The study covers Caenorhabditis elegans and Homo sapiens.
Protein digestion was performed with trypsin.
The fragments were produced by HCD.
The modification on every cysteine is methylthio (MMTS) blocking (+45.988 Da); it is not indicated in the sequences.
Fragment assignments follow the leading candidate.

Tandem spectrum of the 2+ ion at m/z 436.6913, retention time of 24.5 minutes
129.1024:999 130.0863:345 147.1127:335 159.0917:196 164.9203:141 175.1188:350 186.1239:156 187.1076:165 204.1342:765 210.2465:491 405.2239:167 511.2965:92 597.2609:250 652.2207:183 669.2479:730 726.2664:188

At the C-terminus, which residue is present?
K, lysine.

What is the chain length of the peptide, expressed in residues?
7 residues in total.

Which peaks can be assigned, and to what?
129.10 → y1-H2O
130.09 → y1-NH3
147.11 → y1
186.12 → y2-H2O
187.11 → y2-NH3
204.13 → y2
405.22 → b3
652.22 → b5-NH3
669.25 → b5
726.27 → b6

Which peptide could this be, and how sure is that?
  RTFCDGK (90%)

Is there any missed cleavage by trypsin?
Missed cleavage count: 1; located after R1.

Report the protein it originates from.
Large ribosomal subunit protein eL42 (rpl-36A, P48166, Caenorhabditis elegans), residues 9 to 15.

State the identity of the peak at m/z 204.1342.
The annotation at m/z 204.1342 is y2, which stands for the last 2 residues (GK), charge 1+.

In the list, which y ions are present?
y1 and y2.